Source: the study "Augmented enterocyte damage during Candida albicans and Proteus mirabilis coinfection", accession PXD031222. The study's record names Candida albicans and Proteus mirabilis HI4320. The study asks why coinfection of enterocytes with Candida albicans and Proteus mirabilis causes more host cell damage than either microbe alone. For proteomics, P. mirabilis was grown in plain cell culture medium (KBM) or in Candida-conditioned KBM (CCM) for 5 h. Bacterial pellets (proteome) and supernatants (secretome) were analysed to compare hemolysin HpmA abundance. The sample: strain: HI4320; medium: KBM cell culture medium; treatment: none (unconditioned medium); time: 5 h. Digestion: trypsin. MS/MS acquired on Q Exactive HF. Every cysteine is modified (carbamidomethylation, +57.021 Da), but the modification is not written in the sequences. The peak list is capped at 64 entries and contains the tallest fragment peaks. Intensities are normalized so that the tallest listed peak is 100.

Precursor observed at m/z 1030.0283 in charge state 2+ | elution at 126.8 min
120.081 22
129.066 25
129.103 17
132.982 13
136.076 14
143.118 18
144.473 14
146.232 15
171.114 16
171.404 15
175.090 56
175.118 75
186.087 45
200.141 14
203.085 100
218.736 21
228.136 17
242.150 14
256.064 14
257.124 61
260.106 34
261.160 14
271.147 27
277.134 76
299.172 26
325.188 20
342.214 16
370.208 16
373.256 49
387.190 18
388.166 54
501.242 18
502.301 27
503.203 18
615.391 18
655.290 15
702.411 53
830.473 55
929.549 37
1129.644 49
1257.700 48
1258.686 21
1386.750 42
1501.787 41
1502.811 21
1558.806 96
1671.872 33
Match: MAGQLGN[+0.9840]EQVTVQSLEVVR
Certainty: almost certain, 98%
Molecular formula: C86H147N25O31S
Monoisotopic mass: 2058.0416 Da
Error: +0.2 ppm
Protein's organism: Proteus mirabilis
Residues the ladder does not order: M1-A2, V10-T11
Ions assigned:
120.081 22 ?
129.066 25 int(AG)
129.103 17 ?
132.982 13 ?
136.076 14 ?
143.118 18 int(LG-CO)
144.473 14 ?
146.232 15 ?
171.114 16 int(LG)
171.404 15 ?
175.090 56 a2+
175.118 75 y1+
186.087 45 int(GQ)
200.141 14 int(QV-CO)
203.085 100 b2+
218.736 21 ?
228.136 17 int(QV)
242.150 14 int(QL)
256.064 14 ?
257.124 61 int(AGQ)
260.106 34 b3+
261.160 14 ?
271.147 27 ?
277.134 76 ?
299.172 26 int(GQL)
325.188 20 ?
342.214 16 ?
370.208 16 int(AGQL)
373.256 49 y3+
387.190 18 ?
388.166 54 b4+
501.242 18 b5+
502.301 27 y4+
503.203 18 ?
615.391 18 y5+
655.290 15 b7-H2O+
702.411 53 y6+
830.473 55 y7+
929.549 37 y8+
1129.644 49 y10+
1257.700 48 y11+
1258.686 21 ?
1386.750 42 y12+
1501.787 41 y13+
1502.811 21 ?
1558.806 96 y14+
1671.872 33 y15+